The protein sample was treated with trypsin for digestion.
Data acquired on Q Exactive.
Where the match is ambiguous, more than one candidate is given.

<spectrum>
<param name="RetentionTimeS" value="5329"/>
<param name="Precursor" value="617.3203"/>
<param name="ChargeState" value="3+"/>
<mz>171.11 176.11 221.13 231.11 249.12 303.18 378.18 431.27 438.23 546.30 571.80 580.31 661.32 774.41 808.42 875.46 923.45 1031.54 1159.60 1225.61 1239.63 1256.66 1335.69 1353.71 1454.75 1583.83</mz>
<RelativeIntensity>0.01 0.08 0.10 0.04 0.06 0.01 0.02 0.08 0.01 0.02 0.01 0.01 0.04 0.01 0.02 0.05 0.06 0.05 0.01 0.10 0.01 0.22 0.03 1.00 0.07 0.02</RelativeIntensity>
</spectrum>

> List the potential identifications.
FTFTPPQGVTIDDQRK (firm, 99%)

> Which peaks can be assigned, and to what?
431.27 is y3; 546.30 is y4; 661.32 is y5; 774.41 is y6; 875.46 is y7; 438.23 is y7²⁺; 1031.54 is y9; 1159.60 is y10; 580.31 is y10²⁺; 1256.66 is y11; 1353.71 is y12; 1454.75 is y13; 249.12 is b2; 571.80 is y10-NH3²⁺; 1239.63 is y11-NH3; 1335.69 is y12-H2O; 1583.83 is y14-H2O; 231.11 is b2-H2O; 378.18 is b3-H2O; 221.13 is a2

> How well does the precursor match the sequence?
The error is +1.1 ppm, given a calculated m/z of 617.3196.

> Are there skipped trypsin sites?
The number of missed sites is 1: after R15.

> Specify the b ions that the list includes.
b2.

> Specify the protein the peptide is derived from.
Outer-membrane lipoprotein carrier protein (lolA, Q8ZQD4, Salmonella typhimurium), residues 188 to 203; the same sequence is also encoded elsewhere (other genes: 2).